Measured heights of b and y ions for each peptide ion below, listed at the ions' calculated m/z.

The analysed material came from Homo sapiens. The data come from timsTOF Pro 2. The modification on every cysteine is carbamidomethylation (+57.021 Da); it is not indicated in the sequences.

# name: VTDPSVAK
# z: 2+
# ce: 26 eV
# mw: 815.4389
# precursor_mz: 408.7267
m/z                 Relative intensity  Annotation
===========================================================
218.150             20.37               y2
316.150             10.77               b3
317.218             12.41               y3
404.250             14.51               y4
500.235             10.54               b5
501.303             100.00              y5
599.304             8.90                b6
616.330             28.10               y6
717.378             63.23               y7

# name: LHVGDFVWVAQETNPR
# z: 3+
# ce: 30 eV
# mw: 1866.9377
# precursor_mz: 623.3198
m/z                 Relative intensity  Annotation
===========================================================
251.150             58.89               b2
272.172             28.98               y2
350.219             10.28               b3
372.685             71.04               y6^2
384.706             42.99               b7^2
386.215             19.63               y3
408.204             38.31               y7^2
477.745             26.17               b8^2
487.262             70.12               y4
522.267             28.98               b5
527.279             35.52               b9^2
616.305             34.57               y5
669.336             22.42               b6
731.360             11.21               y12^2
744.363             69.14               y6
768.404             65.43               b7
798.894             11.21               b14^2
815.401             100.00              y7
847.420             22.42               b15^2
877.934             43.92               y15^2
914.469             36.45               y8
954.483             33.64               b8
1053.552            32.71               b9
1100.548            10.28               y9

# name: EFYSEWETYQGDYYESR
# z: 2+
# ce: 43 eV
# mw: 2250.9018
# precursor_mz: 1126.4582
m/z                 Relative intensity  Annotation
===========================================================
277.118             39.36               b2
391.194             16.39               y3
440.182             49.17               b3
527.214             100.00              b4
554.257             18.03               y4
656.256             65.58               b5
717.320             50.83               y5
832.347             44.26               y6
842.336             16.39               b6
889.369             19.68               y7
971.378             36.06               b7
1017.427            19.68               y8
1072.426            21.31               b8
1180.491            37.70               y9
1281.538            18.03               y10
1410.581            40.99               y11

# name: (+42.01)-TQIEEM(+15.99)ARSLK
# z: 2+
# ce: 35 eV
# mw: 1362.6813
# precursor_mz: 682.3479
m/z                 Relative intensity  Annotation
===========================================================
272.124             100.00              b2
385.208             52.44               b3
514.251             40.84               b4
850.445             36.60               y7
979.488             28.66               y8
1017.467            6.71                b8
1092.572            8.54                y9

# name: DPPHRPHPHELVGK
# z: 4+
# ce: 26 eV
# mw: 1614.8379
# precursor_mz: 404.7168
m/z                 Relative intensity  Annotation
===========================================================
204.134             45.07               y2
303.203             52.10               y3
341.698             83.11               y6^2
390.224             100.00              y7^2
419.209             43.65               b7^2
545.329             30.98               y5
585.331             52.10               y10^2
653.860             56.35               y11^2
657.329             52.10               b11^2
682.388             32.40               y6
702.386             73.24               y12^2
779.441             80.27               y7

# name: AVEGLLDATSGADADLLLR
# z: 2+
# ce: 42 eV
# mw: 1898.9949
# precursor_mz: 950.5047
m/z                 Relative intensity  Annotation
===========================================================
288.203             100.00              y2
300.155             32.64               b3
357.177             94.92               b4
401.287             27.54               y3
470.261             98.97               b5
514.371             62.26               y4
583.345             50.00               b6
629.398             78.56               y5
698.372             67.33               b7
700.435             39.79               y6
769.409             37.74               b8
815.462             41.85               y7
870.457             23.47               b9
886.499             26.54               y8
943.521             22.45               y9
1030.553            37.74               y10
1131.600            22.45               y11
1317.664            65.28               y13
1430.749            40.82               y14
1543.833            20.41               y15

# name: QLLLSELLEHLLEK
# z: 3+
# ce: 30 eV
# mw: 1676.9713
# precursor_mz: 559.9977
m/z                 Relative intensity  Annotation
===========================================================
276.155             73.83               y2
320.195             60.01               y5^2
389.239             66.16               y3
502.324             83.06               y4
588.835             72.31               b10^2
605.838             100.00              y10^2
639.382             63.09               y5
662.380             70.75               y11^2
768.425             41.53               y6
881.509             41.53               y7
994.593             50.78               y8

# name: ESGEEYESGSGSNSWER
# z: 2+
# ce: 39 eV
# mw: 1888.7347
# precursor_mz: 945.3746
m/z                 Relative intensity  Annotation
===========================================================
403.146             25.00               b4
691.316             97.71               y5
695.252             90.92               b6
824.294             100.00              b7
835.369             22.73               y7
979.423             27.27               y9
1066.455            61.38               y10
1195.497            22.73               y11

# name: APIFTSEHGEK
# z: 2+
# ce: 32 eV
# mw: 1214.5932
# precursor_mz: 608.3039
m/z                 Relative intensity  Annotation
===========================================================
282.181             37.08               b3
429.250             53.96               b4
470.236             44.95               y4
530.297             53.96               b5
599.278             47.19               y5
686.310             33.72               y6
746.372             46.07               b7
787.358             100.00              y7
883.431             23.60               b8
934.427             44.95               y8
1047.510            58.45               y9

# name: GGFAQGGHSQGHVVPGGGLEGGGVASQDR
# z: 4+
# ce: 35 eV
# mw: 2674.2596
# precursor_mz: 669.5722
m/z                 Relative intensity  Annotation
===========================================================
418.204             70.21               y3
505.237             15.48               y4
576.274             45.24               y5
610.781             28.56               b13^2
660.316             100.00              b14^2
789.385             26.20               y8

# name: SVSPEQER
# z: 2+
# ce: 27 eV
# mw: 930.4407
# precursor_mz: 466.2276
m/z                 Relative intensity  Annotation
===========================================================
432.220             77.54               y3
561.263             20.41               y4
658.315             51.03               y5
745.348             100.00              y6
757.336             53.08               b7

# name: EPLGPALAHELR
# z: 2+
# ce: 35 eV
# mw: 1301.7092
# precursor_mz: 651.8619
m/z                 Relative intensity  Annotation
===========================================================
288.203             40.19               y2
397.208             55.86               b4
417.246             65.67               y3
494.261             37.26               b5
554.305             100.00              y4
565.298             21.57               b6
625.342             71.58               y5
738.426             43.14               y6
809.463             60.79               y7
906.516             21.57               y8
963.537             58.84               y9
1076.621            40.19               y10

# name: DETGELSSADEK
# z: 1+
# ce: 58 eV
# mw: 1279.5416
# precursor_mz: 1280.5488
m/z                 Relative intensity  Annotation
===========================================================
403.146             100.00              b4
462.219             91.11               y4
532.189             48.88               b5
636.284             55.57               y6
645.273             22.22               b6
732.305             55.57               b7
749.368             51.12               y7
890.374             48.88               b9
935.432             48.88               y9
1005.401            97.75               b10
1036.479            53.32               y10